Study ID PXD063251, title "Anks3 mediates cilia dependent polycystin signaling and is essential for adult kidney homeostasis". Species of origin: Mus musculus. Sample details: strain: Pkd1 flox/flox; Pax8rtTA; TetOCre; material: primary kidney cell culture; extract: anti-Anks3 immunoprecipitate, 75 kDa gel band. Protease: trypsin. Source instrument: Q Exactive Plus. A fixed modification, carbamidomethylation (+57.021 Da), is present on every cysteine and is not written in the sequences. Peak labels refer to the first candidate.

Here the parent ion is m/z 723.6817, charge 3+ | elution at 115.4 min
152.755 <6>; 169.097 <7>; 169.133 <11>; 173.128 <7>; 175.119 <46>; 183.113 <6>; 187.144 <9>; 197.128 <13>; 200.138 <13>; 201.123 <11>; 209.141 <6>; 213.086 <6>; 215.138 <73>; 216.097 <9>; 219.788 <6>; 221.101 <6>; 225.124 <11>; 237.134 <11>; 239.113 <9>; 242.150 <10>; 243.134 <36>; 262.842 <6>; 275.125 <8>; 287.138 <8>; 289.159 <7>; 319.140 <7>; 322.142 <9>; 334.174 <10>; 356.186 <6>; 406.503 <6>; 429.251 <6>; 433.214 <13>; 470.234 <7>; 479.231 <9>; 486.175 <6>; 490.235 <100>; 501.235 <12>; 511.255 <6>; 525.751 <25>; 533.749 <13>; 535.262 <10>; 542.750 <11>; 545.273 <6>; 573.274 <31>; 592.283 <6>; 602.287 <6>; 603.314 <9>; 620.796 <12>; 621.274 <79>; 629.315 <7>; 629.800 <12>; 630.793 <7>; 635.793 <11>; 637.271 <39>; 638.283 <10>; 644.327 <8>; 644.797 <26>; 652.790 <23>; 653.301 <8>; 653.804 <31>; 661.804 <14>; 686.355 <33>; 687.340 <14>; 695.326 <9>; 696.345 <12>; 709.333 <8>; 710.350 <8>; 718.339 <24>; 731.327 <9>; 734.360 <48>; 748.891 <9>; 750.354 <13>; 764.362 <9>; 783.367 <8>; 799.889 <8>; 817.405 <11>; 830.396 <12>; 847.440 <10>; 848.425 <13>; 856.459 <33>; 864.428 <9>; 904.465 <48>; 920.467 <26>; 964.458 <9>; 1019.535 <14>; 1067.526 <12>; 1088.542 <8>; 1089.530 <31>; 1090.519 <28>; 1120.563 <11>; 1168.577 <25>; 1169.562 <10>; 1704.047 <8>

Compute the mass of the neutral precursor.
Evaluating 3 × (m/z − 1.00728) gives 2168.023 Da.

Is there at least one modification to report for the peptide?
Yes. Present: oxidation on M3.

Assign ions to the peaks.
175.119 [y1], 289.159 [y2], 433.214 [y4], 490.235 [y5], 621.274 [y6], 734.360 [y7], 847.440 [y8], 904.465 [y9], 1067.526 [y10], 1168.577 [y11], 243.134 [b2], 501.235 [b8^2+], 661.804 [b11^2+], 718.339 [b12^2+], 525.751 [y10-NH3^2+], 225.124 [b2-H2O], 542.750 [b9-H2O^2+], 652.790 [b11-H2O^2+], 709.333 [b12-H2O^2+], 215.138 [a2], 209.141 [internal HV-CO], 221.101 [internal TH-H2O], 237.134 [internal HV], 239.113 [internal TH], 275.125 [internal HH], 334.174 [internal YGL]

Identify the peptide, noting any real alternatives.
ELM(ox)THHVHTYGLIMGGSNR
Confidence: fairly high, 90%
Alternative assignments: ELMTHHVH(ox)TYGLIMGGSNR - very low, 10%
The doubt is over which residue is modified.

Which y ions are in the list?
y1, y2, y4, y5, y6, y7, y8, y9, y10 and y11.